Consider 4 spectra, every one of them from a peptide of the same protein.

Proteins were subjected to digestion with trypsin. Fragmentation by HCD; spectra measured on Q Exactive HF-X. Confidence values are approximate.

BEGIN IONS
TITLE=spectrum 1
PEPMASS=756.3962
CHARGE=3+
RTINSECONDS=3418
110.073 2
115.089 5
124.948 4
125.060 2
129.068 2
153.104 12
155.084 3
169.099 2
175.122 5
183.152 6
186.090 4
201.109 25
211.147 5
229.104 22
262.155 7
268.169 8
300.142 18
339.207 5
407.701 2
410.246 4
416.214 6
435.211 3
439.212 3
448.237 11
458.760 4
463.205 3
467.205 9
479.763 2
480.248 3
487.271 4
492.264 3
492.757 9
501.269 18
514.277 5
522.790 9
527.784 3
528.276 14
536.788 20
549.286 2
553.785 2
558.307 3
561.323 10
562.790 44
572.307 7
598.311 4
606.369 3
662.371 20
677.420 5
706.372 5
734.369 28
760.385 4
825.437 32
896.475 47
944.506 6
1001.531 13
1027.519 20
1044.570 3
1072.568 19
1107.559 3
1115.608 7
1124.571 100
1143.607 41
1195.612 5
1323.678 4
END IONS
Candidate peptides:
1. ANSGHPGLPLGAAPMAYTLWSR (confident, 99%)
Fragment annotation:
- 110.073: imm. H
- 129.068: int. GA
- 155.084: int. PG
- 169.099: int. AP
- 175.122: y1
- 183.152: int. LP-CO
- 186.090: b2
- 201.109: int. PM-CO
- 211.147: int. LP
- 229.104: int. PM
- 262.155: y2
- 268.169: int. PGL
- 300.142: int. APM
- 339.207: int. PLGA
- 407.701: b9-NH3 2+
- 410.246: int. PLGAA
- 416.214: b9 2+
- 439.212: a5
- 448.237: y3
- 463.205: int. PMAY
- 467.205: b5
- 492.264: b11-H2O 2+
- 492.757: b11-NH3 2+
- 501.269: b11 2+
- 527.784: b12-H2O 2+
- 528.276: b12-NH3 2+
- 536.788: b12 2+
- 553.785: y9-H2O 2+
- 561.323: y4
- 562.790: y9 2+
- 572.307: b13 2+
- 598.311: y10 2+
- 662.371: y5
- 706.372: a8
- 734.369: b8
- 825.437: y6
- 896.475: y7
- 944.506: b10
- 1001.531: b11
- 1027.519: y8
- 1044.570: a12
- 1072.568: b12
- 1115.608: a13
- 1124.571: y9
- 1143.607: b13
- 1195.612: y10
- 1323.678: y12

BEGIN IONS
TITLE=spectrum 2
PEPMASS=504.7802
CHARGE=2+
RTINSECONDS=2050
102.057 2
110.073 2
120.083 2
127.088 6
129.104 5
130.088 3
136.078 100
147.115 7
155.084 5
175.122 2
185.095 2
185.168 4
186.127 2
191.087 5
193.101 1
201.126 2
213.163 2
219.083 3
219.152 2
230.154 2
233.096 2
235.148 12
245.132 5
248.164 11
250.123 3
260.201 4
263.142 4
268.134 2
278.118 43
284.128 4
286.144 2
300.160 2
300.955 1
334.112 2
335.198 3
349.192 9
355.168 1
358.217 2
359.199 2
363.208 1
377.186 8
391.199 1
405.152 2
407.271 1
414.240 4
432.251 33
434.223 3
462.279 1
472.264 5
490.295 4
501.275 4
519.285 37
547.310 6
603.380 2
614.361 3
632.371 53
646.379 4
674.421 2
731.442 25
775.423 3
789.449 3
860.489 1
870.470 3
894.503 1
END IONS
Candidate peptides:
1. GGYVISPSTK (confident, 99%)
Fragment annotation:
- 129.104: y1-H2O
- 130.088: y1-NH3
- 136.078: imm. Y
- 147.115: y1
- 185.095: int. SP
- 185.168: int. VI-CO
- 201.126: int. IS
- 213.163: int. VI
- 230.154: y2-H2O
- 235.148: int. YV-CO
- 248.164: y2
- 250.123: a3
- 263.142: int. YV
- 268.134: int. PST-H2O
- 278.118: b3
- 286.144: int. PST
- 335.198: y3
- 349.192: a4
- 377.186: b4
- 414.240: y4-H2O
- 432.251: y4
- 472.264: b5-H2O
- 501.275: y5-H2O
- 519.285: y5
- 614.361: y6-H2O
- 632.371: y6
- 731.442: y7
- 894.503: y8
Probable co-eluting peptide: M[Oxidation]ADAIIETK (2+), giving b2 219.083, b3 334.112, b4 405.152, y4 490.295, y5 603.380, y6 674.421, y7 789.449, y8 860.489

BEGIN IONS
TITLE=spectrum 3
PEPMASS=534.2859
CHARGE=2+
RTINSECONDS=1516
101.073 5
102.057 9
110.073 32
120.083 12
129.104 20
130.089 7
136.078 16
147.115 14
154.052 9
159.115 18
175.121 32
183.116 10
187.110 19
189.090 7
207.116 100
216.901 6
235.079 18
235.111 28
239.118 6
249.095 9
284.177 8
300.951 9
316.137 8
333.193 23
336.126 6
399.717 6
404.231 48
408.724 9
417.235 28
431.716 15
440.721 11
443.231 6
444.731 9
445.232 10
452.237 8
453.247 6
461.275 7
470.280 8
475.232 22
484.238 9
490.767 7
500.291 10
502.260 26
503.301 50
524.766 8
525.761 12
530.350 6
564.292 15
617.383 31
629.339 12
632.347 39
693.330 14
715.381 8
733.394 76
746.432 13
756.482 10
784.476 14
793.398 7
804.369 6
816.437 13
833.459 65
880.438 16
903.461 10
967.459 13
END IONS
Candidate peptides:
1. SFSESVQKR (confident, 98%)
Fragment annotation:
- 101.073: imm. Q
- 102.057: imm. E
- 120.083: imm. F
- 175.121: y1
- 207.116: a2
- 235.111: b2
- 408.724: y7-NH3 2+
- 417.235: y7 2+
- 490.767: y8 2+
- 530.350: y4
- 617.383: y5
- 746.432: y6
- 816.437: y7-NH3
- 833.459: y7
Probable co-eluting peptide: VSM[Oxidation]TEVAGTR (2+), giving b2 187.110, y3 333.193, y4 404.231, y5 503.301, y6 632.347, y7 733.394, y8 880.438

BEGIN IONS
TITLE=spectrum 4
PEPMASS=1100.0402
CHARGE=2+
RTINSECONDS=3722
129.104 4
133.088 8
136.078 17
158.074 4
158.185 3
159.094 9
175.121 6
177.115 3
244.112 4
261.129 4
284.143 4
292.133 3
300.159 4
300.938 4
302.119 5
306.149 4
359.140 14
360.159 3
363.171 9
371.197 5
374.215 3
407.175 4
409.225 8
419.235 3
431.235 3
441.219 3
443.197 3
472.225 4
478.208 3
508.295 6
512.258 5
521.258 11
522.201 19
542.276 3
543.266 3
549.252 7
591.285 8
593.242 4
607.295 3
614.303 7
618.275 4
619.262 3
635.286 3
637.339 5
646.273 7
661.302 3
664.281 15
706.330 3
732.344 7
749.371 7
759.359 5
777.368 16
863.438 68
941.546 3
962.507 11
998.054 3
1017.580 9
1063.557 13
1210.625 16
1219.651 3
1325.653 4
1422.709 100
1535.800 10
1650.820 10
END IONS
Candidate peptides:
1. AAYGWDLPDFTVPEEVYAR (confident, 99%)
Fragment annotation:
- 136.078: imm. Y
- 159.094: imm. W
- 175.121: y1
- 244.112: int. GW
- 292.133: int. AYG
- 302.119: int. WD
- 306.149: b3
- 359.140: int. GWD
- 360.159: int. PDF
- 363.171: b4
- 407.175: int. YGW
- 409.225: y3
- 472.225: int. GWDL
- 508.295: y4
- 512.258: int. WDLP
- 521.258: a5
- 522.201: int. YGWD
- 549.252: b5
- 637.339: y5
- 646.273: b6-H2O
- 664.281: b6
- 749.371: a7
- 759.359: b7-H2O
- 777.368: b7
- 863.438: y7
- 962.507: y8
- 1063.557: y9
- 1210.625: y10
- 1325.653: y11
- 1422.709: y12
- 1535.800: y13
- 1650.820: y14

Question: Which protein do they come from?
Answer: Transketolase (tkt, A0A1D2K664, Brochothrix thermosphacta).

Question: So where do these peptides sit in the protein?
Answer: ANSGHPGLPLGAAPMAYTLWSR (24-45), SFSESVQKR (198-206), AAYGWDLPDFTVPEEVYAR (276-294), GGYVISPSTK (539-548).

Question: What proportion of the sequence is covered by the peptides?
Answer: 60 of 663 residues; coverage 9%.